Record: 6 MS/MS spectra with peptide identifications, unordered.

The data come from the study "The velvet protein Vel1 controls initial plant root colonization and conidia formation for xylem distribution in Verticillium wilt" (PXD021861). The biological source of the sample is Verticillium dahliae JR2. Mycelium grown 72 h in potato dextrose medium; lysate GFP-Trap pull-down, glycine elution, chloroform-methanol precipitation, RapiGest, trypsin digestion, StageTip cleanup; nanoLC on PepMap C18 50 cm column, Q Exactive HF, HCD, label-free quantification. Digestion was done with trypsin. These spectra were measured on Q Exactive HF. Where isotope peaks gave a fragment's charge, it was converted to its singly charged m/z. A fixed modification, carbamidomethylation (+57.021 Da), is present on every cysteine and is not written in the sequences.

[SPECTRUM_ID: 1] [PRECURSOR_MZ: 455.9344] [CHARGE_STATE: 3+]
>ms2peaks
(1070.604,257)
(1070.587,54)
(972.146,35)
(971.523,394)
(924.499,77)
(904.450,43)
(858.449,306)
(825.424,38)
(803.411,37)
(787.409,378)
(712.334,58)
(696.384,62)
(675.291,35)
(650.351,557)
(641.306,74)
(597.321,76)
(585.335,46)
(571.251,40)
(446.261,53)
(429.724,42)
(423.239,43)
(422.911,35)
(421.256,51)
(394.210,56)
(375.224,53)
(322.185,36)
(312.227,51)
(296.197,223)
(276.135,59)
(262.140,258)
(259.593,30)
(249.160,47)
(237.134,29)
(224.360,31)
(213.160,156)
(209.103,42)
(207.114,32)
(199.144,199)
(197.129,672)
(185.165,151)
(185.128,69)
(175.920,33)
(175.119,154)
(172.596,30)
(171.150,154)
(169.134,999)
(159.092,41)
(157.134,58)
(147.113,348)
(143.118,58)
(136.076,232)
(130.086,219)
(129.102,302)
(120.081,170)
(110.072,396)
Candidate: VPVVLAHGFALDK, almost certain, 99%
Protein: MoaB/Mog domain-containing protein (BJF96_g2469, A0A2J8F088)
Protein's organism: Verticillium dahliae
Neutral mass: 1364.781 Da
Order not shown by the fragments: G8-F9
Explained peaks: 110.072 imm(H), 120.081 imm(F), 129.102 y1-H2O, 130.086 y1-NH3, 147.113 y1, 157.134 int. LA-CO, 169.134 a2, 171.150 int. VV-CO, 185.128 int. LA, 185.165 int. VL-CO, 197.129 b2, 199.144 int. VV, 209.103 int. AH, 213.160 int. VL, 262.140 y2, 276.135 int. GFA, 296.197 b3, 312.227 int. VVL, 322.185 int. LAH, 375.224 y3, 394.210 y7^2+, 421.256 int. VLAH, 422.911 y12^3+, 429.724 y8^2+, 446.261 y4, 585.335 y11^2+, 650.351 y6, 787.409 y7, 858.449 y8, 971.523 y9, 1070.604 y10

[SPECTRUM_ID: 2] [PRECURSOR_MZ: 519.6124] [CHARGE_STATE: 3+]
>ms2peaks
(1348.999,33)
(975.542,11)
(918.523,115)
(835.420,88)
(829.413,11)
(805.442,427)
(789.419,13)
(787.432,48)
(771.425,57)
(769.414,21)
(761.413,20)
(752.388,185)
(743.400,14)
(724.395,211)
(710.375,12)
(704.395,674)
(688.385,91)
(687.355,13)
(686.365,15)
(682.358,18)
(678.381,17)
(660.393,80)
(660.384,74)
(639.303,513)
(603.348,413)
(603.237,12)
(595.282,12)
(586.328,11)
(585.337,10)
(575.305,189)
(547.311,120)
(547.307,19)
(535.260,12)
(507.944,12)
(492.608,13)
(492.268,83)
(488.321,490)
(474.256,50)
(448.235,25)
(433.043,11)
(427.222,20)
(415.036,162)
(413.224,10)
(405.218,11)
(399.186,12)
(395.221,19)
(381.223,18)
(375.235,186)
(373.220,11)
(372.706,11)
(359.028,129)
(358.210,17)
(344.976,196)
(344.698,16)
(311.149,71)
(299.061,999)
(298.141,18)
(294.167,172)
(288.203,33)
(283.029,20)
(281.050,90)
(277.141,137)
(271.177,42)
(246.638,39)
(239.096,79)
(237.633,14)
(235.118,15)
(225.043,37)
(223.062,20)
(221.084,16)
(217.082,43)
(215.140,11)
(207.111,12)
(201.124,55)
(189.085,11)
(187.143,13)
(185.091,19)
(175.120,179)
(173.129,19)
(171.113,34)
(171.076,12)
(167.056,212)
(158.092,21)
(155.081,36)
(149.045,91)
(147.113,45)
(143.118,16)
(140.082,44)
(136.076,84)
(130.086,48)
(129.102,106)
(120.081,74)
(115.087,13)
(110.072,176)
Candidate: HRPTM[Oxidation]LTTDLSLR, almost certain, 99%
Protein: Catalase-peroxidase (katG, A0A2J8CR15)
Protein's organism: Verticillium dahliae
Neutral mass: 1555.815 Da
Order not shown by the fragments: H1-R2, P3-T4
Explained peaks: 110.072 imm(H), 158.092 y1-NH3, 173.129 int. LS-CO, 175.120 y1, 187.143 int. LT-CO, 189.085 int. TD-CO, 201.124 int. LS, 215.140 int. LT, 217.082 int. TD, 237.633 b4-H2O^2+, 246.638 b4^2+, 271.177 y2-NH3, 277.141 b2-NH3, 288.203 y2, 294.167 b2, 311.149 b5-H2O^2+, 358.210 y3-NH3, 375.235 y3, 427.222 b7^2+, 474.256 b4-H2O, 488.321 y4, 492.268 b4, 535.260 b9^2+, 575.305 b5-CH4SO, 585.337 y5-H2O, 603.348 y5, 639.303 b5, 688.385 b6-CH4SO, 704.395 y6, 724.395 a6, 752.388 b6, 787.432 y7-H2O, 805.442 y7, 835.420 b7-H2O, 918.523 y8

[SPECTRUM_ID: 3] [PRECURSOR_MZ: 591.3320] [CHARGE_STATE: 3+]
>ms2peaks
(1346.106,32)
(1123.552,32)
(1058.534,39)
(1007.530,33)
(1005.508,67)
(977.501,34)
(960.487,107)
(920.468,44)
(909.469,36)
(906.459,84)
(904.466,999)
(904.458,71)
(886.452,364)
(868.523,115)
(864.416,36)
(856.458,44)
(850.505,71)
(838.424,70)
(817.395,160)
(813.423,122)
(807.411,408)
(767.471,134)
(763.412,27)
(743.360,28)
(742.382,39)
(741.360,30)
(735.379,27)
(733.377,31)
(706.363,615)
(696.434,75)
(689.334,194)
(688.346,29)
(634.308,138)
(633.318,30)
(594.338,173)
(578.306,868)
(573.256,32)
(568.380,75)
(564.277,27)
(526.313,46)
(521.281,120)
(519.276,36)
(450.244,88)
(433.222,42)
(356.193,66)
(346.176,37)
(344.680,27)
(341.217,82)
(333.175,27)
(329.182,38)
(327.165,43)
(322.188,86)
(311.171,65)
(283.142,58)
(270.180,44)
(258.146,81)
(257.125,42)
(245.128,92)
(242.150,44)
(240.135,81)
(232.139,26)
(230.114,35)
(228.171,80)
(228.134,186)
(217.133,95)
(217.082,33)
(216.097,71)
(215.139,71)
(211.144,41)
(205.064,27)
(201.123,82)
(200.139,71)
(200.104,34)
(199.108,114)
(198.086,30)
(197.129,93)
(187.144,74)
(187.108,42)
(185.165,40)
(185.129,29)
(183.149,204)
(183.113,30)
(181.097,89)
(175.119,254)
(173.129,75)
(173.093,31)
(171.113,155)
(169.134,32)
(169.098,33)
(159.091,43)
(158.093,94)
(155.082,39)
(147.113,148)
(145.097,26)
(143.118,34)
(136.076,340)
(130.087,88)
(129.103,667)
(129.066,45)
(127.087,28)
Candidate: VKLNLQATPTQGAQFR, almost certain, 99%
Protein: Coatomer subunit delta (BJF96_g4551, A0A2J8EXR8)
Protein's organism: Verticillium dahliae
Neutral mass: 1770.974 Da
Order not shown by the fragments: V1-K2, L3-L5
Explained peaks: 129.066 int. GA, 145.097 int. AT-CO, 155.082 int. AT-H2O, 158.093 y1-NH3, 171.113 int. TP-CO, 173.093 int. AT, 175.119 y1, 181.097 int. TP-H2O, 199.108 int. TP, 200.104 int. QA, 200.139 int. LN-CO, 211.144 b2-NH3, 228.134 int. LN, 228.171 b2, 230.114 int. TQ, 242.150 int. LQ, 257.125 int. QGA, 322.188 y2, 327.165 int. PTQ, 341.217 int. LNL, 356.193 int. NLQ, 433.222 y3-NH3, 450.244 y3, 521.281 y4, 568.380 b5, 578.306 y5, 689.334 y6-NH3, 696.434 b6, 706.363 y6, 767.471 b7, 807.411 y7, 850.505 b8-H2O, 868.523 b8, 886.452 y8-H2O, 904.466 y8, 1005.508 y9, 1058.534 y10-H2O

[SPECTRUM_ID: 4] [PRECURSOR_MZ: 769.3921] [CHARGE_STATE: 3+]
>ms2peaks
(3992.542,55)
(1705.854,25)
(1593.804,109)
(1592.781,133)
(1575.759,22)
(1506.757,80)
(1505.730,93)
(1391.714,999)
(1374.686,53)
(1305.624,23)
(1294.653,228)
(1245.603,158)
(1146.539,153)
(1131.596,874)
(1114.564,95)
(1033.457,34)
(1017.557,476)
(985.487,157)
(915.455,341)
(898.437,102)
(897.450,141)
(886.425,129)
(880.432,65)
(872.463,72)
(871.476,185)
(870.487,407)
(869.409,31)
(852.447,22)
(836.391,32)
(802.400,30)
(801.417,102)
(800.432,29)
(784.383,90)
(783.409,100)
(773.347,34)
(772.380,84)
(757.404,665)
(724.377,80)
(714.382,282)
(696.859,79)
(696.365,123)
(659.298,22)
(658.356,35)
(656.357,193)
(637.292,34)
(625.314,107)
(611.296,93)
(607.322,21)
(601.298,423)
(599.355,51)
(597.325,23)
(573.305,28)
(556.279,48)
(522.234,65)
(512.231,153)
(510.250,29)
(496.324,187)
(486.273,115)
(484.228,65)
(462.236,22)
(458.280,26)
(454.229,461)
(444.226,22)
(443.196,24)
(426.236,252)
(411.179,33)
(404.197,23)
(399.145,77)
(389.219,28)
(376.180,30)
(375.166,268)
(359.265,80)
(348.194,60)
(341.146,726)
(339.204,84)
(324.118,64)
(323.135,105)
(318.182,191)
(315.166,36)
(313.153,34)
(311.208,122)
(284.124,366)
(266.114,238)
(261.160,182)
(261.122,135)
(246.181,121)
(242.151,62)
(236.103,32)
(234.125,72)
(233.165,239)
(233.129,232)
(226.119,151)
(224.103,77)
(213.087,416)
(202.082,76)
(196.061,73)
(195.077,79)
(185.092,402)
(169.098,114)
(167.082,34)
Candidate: DPAGLFLSNPYNFLTCHLVK, almost certain, 99%
Protein: Velvet domain-containing protein (VDGE_30472, A0A444RU40)
Protein's organism: Verticillium dahliae
Neutral mass: 2305.154 Da
Order not shown by the fragments: D1-P2, V19-K20
Explained peaks: 169.098 int. PA, 185.092 a2, 195.077 b2-H2O, 202.082 int. SN, 213.087 b2, 226.119 int. PAG, 233.129 int. PY-CO, 233.165 int. LF-CO, 242.151 int. AGL, 246.181 y2, 261.122 int. PY, 261.160 int. LF, 266.114 b3-H2O, 284.124 b3, 313.153 a4, 315.166 int. LSN, 318.182 int. GLF, 323.135 b4-H2O, 339.204 int. PAGL, 341.146 b4, 348.194 int. FLS, 359.265 y3, 375.166 int. NPY, 389.219 int. AGLF, 399.145 int. TCH, 411.179 int. CHL, 426.236 a5, 454.229 b5, 462.236 int. FLSN, 486.273 int. PAGLF, 496.324 y4, 510.250 int. CHLV, 512.231 int. LTCH, 522.234 int. PYNF, 573.305 a6, 599.355 int. PAGLFL, 601.298 b6, 656.357 y5, 696.365 y11^2+, 714.382 b7, 757.404 y6, 783.409 b8-H2O, 801.417 b8, 870.487 y7, 897.450 b9-H2O, 898.437 b9-NH3, 915.455 b9, 1017.557 y8, 1114.564 y9-NH3, 1131.596 y9, 1294.653 y10, 1374.686 y11-NH3, 1391.714 y11, 1575.759 y13-NH3, 1592.781 y13

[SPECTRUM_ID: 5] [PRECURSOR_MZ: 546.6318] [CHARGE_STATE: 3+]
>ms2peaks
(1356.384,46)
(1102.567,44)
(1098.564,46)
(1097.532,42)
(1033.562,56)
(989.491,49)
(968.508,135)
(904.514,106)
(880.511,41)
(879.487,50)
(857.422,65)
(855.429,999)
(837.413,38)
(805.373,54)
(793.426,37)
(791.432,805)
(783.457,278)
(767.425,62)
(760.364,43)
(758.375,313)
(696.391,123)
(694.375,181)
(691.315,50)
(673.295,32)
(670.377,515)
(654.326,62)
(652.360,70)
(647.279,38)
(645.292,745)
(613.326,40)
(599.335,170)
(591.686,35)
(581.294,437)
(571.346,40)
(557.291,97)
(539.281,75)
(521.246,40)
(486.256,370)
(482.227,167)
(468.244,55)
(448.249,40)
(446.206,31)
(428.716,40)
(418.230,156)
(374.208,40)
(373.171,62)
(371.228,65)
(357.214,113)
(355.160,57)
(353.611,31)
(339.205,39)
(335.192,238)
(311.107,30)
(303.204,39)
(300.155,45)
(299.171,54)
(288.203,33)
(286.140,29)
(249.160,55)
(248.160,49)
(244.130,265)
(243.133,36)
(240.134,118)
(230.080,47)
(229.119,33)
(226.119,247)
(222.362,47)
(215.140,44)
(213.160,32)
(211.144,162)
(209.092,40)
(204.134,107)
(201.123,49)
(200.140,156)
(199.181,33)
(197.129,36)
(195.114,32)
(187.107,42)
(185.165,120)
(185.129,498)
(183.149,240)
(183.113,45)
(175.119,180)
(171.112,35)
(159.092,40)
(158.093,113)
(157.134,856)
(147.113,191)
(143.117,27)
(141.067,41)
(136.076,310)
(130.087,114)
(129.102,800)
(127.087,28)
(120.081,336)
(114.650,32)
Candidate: LALDKELPLYM[Oxidation]STK, almost certain, 99%
Protein: Isocitrate dehydrogenase [NADP] (BJF96_g7104, A0A2J8E5U6)
Protein's organism: Verticillium dahliae
Neutral mass: 1636.874 Da
Order not shown by the fragments: L1-A2, L3-D4, K5-E6
Explained peaks: 129.102 y1-H2O, 130.087 y1-NH3, 136.076 imm(Y), 147.113 y1, 157.134 a2, 159.092 y3-H2O^2+, 183.149 int. LP-CO, 185.129 b2, 201.123 int. LD-CO, 211.144 int. LP, 215.140 int. EL-CO, 229.119 int. LD, 243.133 int. EL, 244.130 int. DK, 248.160 y2, 300.155 int. ALD, 311.107 int. YM[Oxidation], 335.192 y3, 355.160 int. DKE-H2O, 357.214 int. LDK, 371.228 int. KEL, 373.171 int. DKE, 374.208 int. PLY, 418.230 y4-CH4SO, 482.227 y4, 486.256 int. LDKE, 521.246 int. PLYM[Oxidation], 581.294 y5-CH4SO, 613.326 y10^2+, 645.292 y5, 652.360 b11^2+, 670.377 b6, 694.375 y6-CH4SO, 758.375 y6, 783.457 b7, 791.432 y7-CH4SO, 837.413 y7-H2O, 855.429 y7, 880.511 b8, 904.514 y8-CH4SO, 968.508 y8

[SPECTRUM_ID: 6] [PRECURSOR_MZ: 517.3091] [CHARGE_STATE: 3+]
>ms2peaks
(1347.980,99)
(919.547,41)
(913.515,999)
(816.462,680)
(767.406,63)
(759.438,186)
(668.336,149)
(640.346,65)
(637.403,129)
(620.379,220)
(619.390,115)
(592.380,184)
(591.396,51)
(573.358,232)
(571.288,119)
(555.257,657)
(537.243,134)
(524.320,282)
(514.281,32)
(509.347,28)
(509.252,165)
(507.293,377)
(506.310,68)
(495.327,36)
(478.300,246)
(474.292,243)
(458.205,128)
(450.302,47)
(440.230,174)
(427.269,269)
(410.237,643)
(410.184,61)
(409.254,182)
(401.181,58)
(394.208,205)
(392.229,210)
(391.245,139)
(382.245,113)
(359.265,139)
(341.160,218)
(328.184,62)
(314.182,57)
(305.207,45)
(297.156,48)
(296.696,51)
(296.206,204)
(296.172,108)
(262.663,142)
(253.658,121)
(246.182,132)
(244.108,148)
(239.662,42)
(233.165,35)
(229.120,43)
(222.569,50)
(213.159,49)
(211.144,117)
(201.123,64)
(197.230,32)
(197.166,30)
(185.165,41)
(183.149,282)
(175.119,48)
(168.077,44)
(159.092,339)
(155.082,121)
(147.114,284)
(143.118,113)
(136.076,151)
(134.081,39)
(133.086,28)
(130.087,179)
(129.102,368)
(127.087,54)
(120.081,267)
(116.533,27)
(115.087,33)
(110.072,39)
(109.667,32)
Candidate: QGKLPIPGWVDIVK, almost certain, 99%
Protein: 40S ribosomal protein S19 (BJF96_g7062, A0A2J8BY13)
Protein's organism: Verticillium dahliae
Neutral mass: 1548.905 Da
Order not shown by the fragments: Q1-K3
Explained peaks: 127.087 int. PG-CO, 129.102 y1-H2O, 130.087 y1-NH3, 147.114 y1, 155.082 int. PG, 159.092 imm(W), 168.077 b2-H2O, 183.149 int. LP-CO, 185.165 int. IV-CO, 201.123 int. DI-CO, 211.144 int. LP, 213.159 int. IV, 229.120 int. DI, 244.108 int. GW, 246.182 y2, 253.658 b5-H2O^2+, 262.663 b5^2+, 296.172 b3-H2O, 297.156 b3-NH3, 314.182 b3, 328.184 int. VDI, 341.160 int. PGW, 359.265 y3, 401.181 int. WVD, 409.254 b4-H2O, 410.237 b4-NH3, 427.269 b4, 440.230 int. PGWV, 458.205 int. GWVD, 474.292 y4, 506.310 b5-H2O, 507.293 b5-NH3, 524.320 b5, 555.257 int. PGWVD, 573.358 y5, 619.390 b6-H2O, 620.379 b6-NH3, 637.403 b6, 668.336 int. PGWVDI, 759.438 y6, 816.462 y7, 913.515 y8